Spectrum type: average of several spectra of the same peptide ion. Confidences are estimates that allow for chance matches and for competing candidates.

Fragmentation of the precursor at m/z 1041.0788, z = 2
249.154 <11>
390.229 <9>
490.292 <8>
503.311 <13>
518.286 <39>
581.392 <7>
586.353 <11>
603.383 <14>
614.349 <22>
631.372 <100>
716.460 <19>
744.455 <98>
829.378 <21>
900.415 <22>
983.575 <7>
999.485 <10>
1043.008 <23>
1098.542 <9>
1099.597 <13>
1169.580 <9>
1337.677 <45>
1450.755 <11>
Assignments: y(7) 829.378, y(8) +A 900.415, y(9) +V 999.485, y(10) +V 1098.542, y(11) +A 1169.580, y(13) +PA 1337.677, y(14) +L 1450.755, b(3) +YLI 390.229, b(4) +Q 518.286, b(5) +I 631.372, b(6) +L 744.455, b(9) +PAA 983.575, b(5)-NH3 614.349, a(2) 249.154, a(4) 490.292, a(5) 603.383, a(6) 716.460
Leading candidate: YLIQILPAAVVAPMYFSGK - 99%
PTMs: none
Formula: C101H157N21O24S
Calculated monoisotopic mass: 2080.1431 Da
Bond coverage: 9 of 18

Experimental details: The sample material stems from Zea mays. The technique used to fragment the peptides was CID.